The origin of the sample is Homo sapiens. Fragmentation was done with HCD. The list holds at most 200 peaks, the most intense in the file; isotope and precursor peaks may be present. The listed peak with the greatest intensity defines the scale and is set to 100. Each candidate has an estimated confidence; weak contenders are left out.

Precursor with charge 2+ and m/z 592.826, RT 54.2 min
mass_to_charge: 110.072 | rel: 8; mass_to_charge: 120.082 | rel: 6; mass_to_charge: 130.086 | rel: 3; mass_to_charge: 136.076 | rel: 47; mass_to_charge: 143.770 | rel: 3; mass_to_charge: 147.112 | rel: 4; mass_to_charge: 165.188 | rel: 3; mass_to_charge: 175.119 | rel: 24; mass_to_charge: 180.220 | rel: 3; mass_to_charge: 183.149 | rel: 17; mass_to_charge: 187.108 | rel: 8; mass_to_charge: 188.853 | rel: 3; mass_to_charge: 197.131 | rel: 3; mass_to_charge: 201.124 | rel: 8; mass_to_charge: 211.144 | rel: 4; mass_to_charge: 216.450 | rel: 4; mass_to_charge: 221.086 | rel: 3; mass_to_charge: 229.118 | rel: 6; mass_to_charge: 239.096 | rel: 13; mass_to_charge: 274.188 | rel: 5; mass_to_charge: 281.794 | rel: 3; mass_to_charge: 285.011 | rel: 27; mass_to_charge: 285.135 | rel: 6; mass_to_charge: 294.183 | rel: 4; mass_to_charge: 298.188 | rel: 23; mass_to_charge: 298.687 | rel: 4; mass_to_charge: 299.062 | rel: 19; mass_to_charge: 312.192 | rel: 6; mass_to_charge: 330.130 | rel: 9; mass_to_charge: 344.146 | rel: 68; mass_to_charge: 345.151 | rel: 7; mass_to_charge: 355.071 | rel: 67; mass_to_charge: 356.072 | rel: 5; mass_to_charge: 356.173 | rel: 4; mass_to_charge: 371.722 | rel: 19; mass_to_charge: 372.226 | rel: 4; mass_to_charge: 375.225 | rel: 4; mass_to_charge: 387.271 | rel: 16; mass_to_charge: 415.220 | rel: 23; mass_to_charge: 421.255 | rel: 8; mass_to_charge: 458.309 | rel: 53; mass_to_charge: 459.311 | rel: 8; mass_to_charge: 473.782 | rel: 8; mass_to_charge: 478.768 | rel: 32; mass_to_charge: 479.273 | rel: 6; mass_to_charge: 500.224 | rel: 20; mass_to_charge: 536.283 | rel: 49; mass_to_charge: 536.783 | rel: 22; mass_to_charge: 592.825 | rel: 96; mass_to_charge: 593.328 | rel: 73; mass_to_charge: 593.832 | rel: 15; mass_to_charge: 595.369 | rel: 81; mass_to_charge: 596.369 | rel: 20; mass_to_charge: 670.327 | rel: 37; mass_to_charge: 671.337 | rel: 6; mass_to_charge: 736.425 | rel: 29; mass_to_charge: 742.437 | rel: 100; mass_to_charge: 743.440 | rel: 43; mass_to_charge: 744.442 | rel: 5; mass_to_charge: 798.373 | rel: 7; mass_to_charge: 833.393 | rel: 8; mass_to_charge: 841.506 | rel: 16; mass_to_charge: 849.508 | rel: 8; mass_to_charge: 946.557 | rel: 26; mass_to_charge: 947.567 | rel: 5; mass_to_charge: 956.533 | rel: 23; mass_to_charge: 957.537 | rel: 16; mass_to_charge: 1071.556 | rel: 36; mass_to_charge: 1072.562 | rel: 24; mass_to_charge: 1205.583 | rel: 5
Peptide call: IDDVFHALVR (0.99)
Modifications: none; Formula: C54H85N15O15; Theoretical neutral mass: 1183.6350 Da; Bonds covered: 9 of 9; Protein: GTP-binding protein Rit1 (RIT1, Q92963); Species: Homo sapiens; Precursor neutral mass: 1183.637 Da; Residues whose order the peaks leave open: none
Marked peaks:
175.119: y1+
274.188: y2+
387.271: y3+
458.309: y4+
595.369: y5+
298.188: y5++
742.437: y6+
371.722: y6++
841.506: y7+
421.255: y7++
956.533: y8+
478.768: y8++
1071.556: y9+
536.283: y9++
229.118: b2+
344.146: b3+
798.373: b7+
201.124: a2+
592.825: p++
285.135: internal FH
330.130: internal DDV
356.173: internal FHA
110.072: imm. H
120.082: imm. F
298.687: y5++ 13C
345.151: b3+ 13C
372.226: y6++ 13C
459.311: y4+ 13C
479.273: y8++ 13C
536.783: y9++ 13C
593.328: p++ 13C
593.832: p++ 13C2
596.369: y5+ 13C
743.440: y6+ 13C
744.442: y6+ 13C2
957.537: y8+ 13C
1072.562: y9+ 13C